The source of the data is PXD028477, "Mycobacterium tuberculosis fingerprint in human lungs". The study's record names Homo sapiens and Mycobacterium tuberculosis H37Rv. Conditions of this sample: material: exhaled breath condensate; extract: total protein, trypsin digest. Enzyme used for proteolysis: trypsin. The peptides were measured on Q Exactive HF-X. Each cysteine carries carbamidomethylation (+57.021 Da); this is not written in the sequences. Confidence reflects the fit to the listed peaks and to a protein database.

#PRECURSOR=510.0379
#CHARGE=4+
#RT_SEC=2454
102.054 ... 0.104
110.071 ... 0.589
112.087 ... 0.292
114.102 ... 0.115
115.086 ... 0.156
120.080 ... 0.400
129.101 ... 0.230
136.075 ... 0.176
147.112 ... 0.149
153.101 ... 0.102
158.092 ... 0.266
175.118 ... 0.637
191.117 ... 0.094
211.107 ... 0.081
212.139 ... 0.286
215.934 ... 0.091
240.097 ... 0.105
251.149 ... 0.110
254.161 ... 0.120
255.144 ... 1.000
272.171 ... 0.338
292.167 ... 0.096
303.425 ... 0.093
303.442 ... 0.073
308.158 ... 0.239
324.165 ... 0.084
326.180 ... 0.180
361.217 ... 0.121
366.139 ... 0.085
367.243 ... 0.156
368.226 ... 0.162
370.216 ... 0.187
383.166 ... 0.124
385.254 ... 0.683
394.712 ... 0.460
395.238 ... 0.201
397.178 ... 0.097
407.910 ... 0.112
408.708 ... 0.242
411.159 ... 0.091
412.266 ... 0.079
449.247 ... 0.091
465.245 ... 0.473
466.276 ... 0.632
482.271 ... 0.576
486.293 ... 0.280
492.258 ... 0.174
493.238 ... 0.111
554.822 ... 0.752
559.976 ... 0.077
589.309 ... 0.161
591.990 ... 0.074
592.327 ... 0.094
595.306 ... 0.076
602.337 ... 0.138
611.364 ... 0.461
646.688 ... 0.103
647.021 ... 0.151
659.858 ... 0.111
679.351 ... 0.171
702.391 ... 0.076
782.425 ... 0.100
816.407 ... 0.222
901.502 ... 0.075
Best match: VFREFHLHLRLPMSVR
Confidence: 0.99
Modified residues: none; Intensity explained: 44%; Bond coverage: 10 of 15; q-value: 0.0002; Neutral mass: 2036.122 Da; Order not fixed by the main ion series: F2-F5, L9-R10, S14-V15
Annotation: 175.118: y1+ +R; 361.217: y3+ +SV; 492.258: y4+ +M; 589.309: y5+ +P; 702.391: y6+ +L; 486.293: y8++ +LR; 554.822: y9++ +H; 370.216: y9+++; 611.364: y10++ +L; 407.910: y10+++; 646.688: y15+++; 679.351: b5+; 816.407: b6+ +H; 408.708: b6++; 465.245: b7++ +L; 158.092: y1-NH3+; 659.858: b10-NH3++; 367.243: internal RLP; 102.054: imm(E); 110.071: imm(H); 112.087: imm(R-NH3); 120.080: imm(F); 647.021: y15+++ isotope